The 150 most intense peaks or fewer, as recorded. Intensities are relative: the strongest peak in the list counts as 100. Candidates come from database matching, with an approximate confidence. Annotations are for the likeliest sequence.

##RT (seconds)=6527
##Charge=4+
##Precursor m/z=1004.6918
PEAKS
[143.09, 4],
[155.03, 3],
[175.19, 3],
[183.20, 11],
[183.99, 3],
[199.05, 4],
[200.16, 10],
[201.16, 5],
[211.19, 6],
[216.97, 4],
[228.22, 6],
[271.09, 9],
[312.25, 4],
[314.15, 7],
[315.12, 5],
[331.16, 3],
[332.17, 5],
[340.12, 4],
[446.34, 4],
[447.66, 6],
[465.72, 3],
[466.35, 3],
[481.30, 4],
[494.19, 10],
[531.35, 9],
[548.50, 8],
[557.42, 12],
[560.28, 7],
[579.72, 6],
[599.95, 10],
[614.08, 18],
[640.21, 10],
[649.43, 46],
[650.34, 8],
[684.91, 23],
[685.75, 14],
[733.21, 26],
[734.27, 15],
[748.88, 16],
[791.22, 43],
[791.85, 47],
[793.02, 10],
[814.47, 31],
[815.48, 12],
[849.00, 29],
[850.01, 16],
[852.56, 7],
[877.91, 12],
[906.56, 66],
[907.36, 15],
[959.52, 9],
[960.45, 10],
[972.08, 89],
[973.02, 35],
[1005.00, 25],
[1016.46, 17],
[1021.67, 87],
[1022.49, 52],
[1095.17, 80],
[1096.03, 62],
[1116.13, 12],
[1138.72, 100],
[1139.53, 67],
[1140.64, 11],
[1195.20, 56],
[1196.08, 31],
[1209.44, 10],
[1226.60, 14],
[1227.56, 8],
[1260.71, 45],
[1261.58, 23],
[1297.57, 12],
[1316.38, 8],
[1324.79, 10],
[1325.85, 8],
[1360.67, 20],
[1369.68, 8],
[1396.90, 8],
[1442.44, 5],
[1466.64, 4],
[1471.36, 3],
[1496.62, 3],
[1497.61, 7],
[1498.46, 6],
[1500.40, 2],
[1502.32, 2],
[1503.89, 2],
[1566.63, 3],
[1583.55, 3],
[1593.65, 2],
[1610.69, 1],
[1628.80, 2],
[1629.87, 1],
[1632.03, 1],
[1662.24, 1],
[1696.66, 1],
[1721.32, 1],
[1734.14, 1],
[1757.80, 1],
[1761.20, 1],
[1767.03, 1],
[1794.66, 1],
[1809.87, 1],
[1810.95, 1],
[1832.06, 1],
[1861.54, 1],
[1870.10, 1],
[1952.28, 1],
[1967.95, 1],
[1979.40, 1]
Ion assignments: y1 +R = 175.19, y2 +R = 331.16, y4 +TQ = 560.28, y7++ +ESD = 446.34, y11 = 1369.68, y14 +DPD = 1696.66, y14++ = 849.00, y15++ +D = 906.56, y16++ +M = 972.08, y17++ +V = 1021.67, y18++ +F = 1095.17, y19++ +S = 1138.72, y20++ +L = 1195.20, y21++ +M = 1260.71, y22++ +Q = 1324.79, y28++ = 1593.65, b2 +QV = 228.22, b5 +SSE = 531.35, b7 +SD = 733.21, b9 +PE = 959.52, b10 +G = 1016.46, b11++ +P = 557.42, b12 +I = 1226.60, b12++ = 614.08, b13 +A = 1297.57, b13++ = 649.43, b14++ +A = 684.91, b15++ +Q = 748.88, b16++ +M = 814.47, y2-NH3 = 314.15, y12-H2O = 1466.64, b2-NH3 = 211.19, a2 = 200.16, y13++ or y20-H2O+++ = 791.22, b12-NH3 or b23-H2O++ = 1209.44, b7 isotope = 734.27, b12 isotope = 1227.56
Candidate sequences:
#1 QVSSESDPEGPIAAQMLSFVMDDPDFESDESDTQRR (confident)
PTMs: none
Theoretical neutral mass: 4014.7371 Da
Precursor error: +0.2 ppm
Share of listed intensity explained: 57%
Bond coverage: 23 of 35
Source protein: Rab-like protein 6 (Rabl6, Q5U3K5)
Position in protein: 548-583
Measured neutral mass: 4014.738 Da
Order not fixed by the main ion series: Q1-V2, S3-E5, S6-D7, D23-D25, F26-D29, E30-D32, T33-Q34

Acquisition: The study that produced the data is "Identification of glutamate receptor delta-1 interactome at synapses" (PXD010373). organism=Mus musculus. Sample details: strain: Swiss; material: brain synaptic membrane fraction; time: postnatal day 15; extract: immunoprecipitation, on-bead tryptic digest. Digestion enzyme: trypsin. MS2 spectra: HCD, acquired on Orbitrap Fusion Lumos. MS2 resolution: low (0.5 m/z tolerance).